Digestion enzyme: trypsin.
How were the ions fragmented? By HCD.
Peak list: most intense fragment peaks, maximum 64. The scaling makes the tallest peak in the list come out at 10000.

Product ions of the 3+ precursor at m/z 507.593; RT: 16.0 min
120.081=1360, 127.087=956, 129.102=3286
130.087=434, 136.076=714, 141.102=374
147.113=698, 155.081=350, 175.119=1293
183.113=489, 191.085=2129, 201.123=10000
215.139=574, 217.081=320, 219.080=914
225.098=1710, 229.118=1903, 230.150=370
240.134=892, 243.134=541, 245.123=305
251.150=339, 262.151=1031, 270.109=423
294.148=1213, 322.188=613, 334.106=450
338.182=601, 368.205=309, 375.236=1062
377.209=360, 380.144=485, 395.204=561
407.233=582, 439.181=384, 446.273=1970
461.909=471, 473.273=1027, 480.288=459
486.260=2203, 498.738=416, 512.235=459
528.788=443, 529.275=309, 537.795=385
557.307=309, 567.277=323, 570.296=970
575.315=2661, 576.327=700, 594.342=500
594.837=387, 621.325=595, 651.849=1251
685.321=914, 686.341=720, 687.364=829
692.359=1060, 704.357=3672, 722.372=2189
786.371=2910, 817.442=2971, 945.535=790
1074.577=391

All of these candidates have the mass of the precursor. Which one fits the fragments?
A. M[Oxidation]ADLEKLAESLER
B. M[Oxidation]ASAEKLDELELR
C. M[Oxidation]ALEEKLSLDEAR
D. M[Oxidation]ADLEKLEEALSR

D, peptide M[Oxidation]ADLEKLEEALSR. A count of matched b and y ions gives 12 for A, 4 for B, 4 for C and 15 for D.

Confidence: 99%
Peaks accounted for: [(175.119, "y1+"), (262.151, "y2+"), (375.236, "y3+"), (446.273, "y4+"), (575.315, "y5+"), (704.357, "y6+"), (817.442, "y7+"), (945.535, "y8+"), (473.273, "y8++"), (1074.577, "y9+"), (537.795, "y9++"), (651.849, "y11++"), (687.364, "y12++"), (219.080, "b2+"), (334.106, "b3+"), (245.123, "y2-NH3+"), (557.307, "y5-H2O+"), (686.341, "y6-H2O+"), (528.788, "y9-H2O++"), (529.275, "y9-NH3++"), (155.081, "b2-CH4SO+"), (270.109, "b3-CH4SO+"), (512.235, "b5-CH4SO+"), (191.085, "a2+"), (486.260, "prec-CH4SO+++")]